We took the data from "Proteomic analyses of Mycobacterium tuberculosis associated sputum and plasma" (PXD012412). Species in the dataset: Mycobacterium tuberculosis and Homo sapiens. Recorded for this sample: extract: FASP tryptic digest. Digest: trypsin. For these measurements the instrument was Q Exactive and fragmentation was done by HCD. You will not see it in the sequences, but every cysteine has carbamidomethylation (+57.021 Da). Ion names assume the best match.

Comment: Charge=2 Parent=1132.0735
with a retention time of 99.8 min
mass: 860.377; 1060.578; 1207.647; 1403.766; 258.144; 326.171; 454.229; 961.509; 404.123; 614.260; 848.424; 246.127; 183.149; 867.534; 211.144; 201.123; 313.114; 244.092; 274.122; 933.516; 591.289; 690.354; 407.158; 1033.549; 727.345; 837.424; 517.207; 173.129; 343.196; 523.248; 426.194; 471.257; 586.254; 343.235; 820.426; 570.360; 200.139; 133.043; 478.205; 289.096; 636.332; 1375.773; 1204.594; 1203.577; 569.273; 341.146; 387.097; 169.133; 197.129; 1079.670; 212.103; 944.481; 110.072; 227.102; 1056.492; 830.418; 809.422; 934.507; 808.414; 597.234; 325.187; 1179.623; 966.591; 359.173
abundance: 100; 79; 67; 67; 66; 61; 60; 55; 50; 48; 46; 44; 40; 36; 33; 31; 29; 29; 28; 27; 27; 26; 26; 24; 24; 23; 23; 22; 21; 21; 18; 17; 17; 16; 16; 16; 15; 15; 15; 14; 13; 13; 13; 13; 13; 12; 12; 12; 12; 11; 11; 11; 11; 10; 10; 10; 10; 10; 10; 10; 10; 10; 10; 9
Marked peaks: 407.158 (y3); 860.377 (y7); 1056.492 (y9); 1203.577 (y10); 201.123 (b2); 258.144 (b3); 848.424 (b8); 961.509 (b9); 1060.578 (b10); 1207.647 (b11); 1403.766 (b13); 517.207 (y4-H2O); 830.418 (b8-H2O); 944.481 (b9-NH3); 173.129 (a2); 820.426 (a8); 933.516 (a9); 1375.773 (a13); 326.171 (internal-PID); 341.146 (internal-PEN); 404.123 (internal-DQC); 454.229 (internal-LPEN); 478.205 (internal-PENH); 591.289 (internal-PENHI); 614.260 (internal-PIDQC); 690.354 (internal-PENHIV); 727.345 (internal-PIDQCI); 110.072 (immonium H); 133.043 (immonium C(cam))
Proposed peptides:
1. SLGLPENHIVFPVPIDQCID: fairly high, 90%
Mods: only the fixed ones
Calculated monoisotopic mass: 2262.1355 Da
Mass error: -1.3 ppm
Share of listed intensity explained: 62%
Cleavages seen: 8 of 19
Protein match: Neutrophil gelatinase-associated lipocalin (LCN2, P80188)
Protein's organism: Homo sapiens
Precursor neutral mass: 2262.132 Da
Cleavage: one end was not made by the enzyme
Order taken from the database: S1-L2, L4-H8, P12-V13, P14-Q17, C18-D20